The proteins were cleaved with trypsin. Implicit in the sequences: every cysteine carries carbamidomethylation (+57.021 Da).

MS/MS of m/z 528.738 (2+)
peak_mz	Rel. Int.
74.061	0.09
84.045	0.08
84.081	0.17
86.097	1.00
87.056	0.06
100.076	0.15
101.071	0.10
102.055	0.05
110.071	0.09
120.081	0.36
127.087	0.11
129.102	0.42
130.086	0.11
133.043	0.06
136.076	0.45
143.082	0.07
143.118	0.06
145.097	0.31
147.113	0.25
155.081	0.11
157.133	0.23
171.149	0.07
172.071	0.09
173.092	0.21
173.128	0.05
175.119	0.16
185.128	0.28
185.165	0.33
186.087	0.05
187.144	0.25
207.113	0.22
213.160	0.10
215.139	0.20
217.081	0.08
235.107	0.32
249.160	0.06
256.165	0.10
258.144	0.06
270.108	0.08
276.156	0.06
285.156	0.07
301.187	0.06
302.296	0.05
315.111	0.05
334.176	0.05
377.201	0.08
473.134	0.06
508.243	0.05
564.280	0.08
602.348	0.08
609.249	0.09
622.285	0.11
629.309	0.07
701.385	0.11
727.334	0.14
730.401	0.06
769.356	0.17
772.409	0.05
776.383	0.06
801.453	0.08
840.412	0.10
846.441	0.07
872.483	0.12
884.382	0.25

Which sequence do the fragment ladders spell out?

The 2+ precursor ion, m/z 528.738, has neutral mass 1055.461 Da.

y series from the C-terminal end, starting value H2O + H+ (19.018):
y1 147.113: +128.095 = K
y2 276.156: +129.043 = E
y3 377.201: +101.045 = T
y4 508.243: +131.042 = M
y5 622.285: +114.042 = N
y6 769.356: +147.071 = F
y7 884.382: +115.026 = D
Last y -> MH+ (whole peptide): 172.09 = a gap that could be A + T

So far the sequence reads [172.09 Da]DFNMTEK, with masses in place of the unread parts.

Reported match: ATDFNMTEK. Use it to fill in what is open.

172.09 Da is AT, whose residues add up to 172.085.
Total: 1055.459 Da calculated, 1055.461 Da from the precursor.

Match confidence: 0.99
Marked peaks: imm T 74.061, imm E-H2O 84.045, imm K-NH3 84.081, imm N 87.056, imm E 102.055, imm F 120.081, y1-H2O 129.102, y1-NH3 130.086, a2 145.097, y1 147.113, b2-H2O 155.081, b2 173.092, y2-H2O 258.144, b3-H2O 270.108, y2 276.156, y3 377.201, y4 508.243, y5 622.285, y6 769.356, y7 884.382